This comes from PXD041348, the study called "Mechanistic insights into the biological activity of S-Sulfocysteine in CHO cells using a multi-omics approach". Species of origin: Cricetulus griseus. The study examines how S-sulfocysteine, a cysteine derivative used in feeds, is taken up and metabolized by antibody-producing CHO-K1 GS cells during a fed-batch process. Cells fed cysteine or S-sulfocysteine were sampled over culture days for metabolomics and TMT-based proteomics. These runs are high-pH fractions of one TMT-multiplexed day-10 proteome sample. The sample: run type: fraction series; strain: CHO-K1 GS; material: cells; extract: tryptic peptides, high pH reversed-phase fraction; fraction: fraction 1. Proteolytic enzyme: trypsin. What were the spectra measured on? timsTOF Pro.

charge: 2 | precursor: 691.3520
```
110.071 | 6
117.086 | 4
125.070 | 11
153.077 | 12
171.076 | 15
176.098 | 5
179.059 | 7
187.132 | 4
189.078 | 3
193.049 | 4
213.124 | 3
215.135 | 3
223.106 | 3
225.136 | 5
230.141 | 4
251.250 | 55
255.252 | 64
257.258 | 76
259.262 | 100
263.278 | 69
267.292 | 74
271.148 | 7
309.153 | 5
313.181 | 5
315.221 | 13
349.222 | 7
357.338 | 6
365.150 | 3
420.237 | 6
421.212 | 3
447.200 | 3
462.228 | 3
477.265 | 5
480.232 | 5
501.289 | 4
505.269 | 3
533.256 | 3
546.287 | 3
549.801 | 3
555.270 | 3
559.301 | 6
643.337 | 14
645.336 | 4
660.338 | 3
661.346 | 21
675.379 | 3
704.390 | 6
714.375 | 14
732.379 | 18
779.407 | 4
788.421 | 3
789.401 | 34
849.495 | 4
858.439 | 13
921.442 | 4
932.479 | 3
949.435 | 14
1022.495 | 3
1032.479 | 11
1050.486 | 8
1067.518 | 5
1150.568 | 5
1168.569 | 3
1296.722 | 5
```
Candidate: (+304.21)-DGPSAGC(+57.02)TIVT
Assignment confidence: 99%
PTMs: a TMTpro tag on the N-terminus and carbamidomethylation on C7
Calculated monoisotopic mass: 1380.6880 Da
Explained intensity: 19%
Backbone bonds with an ion: 7 of 10
Taxon: Cricetulus griseus
Measured neutral mass: 1380.689 Da
Specificity: one end was not made by the enzyme
Order not fixed by the main ion series: P3-S4, I9-T11
Assigned peaks: 420.237 is b1+; 477.265 is b2+; 643.337 is b4-H2O+; 661.346 is b4+; 704.390 is a5+; 714.375 is b5-H2O+; 732.379 is b5+; 789.401 is b6+; 921.442 is a7+; 949.435 is b7+; 1032.479 is b8-H2O+; 1050.486 is b8+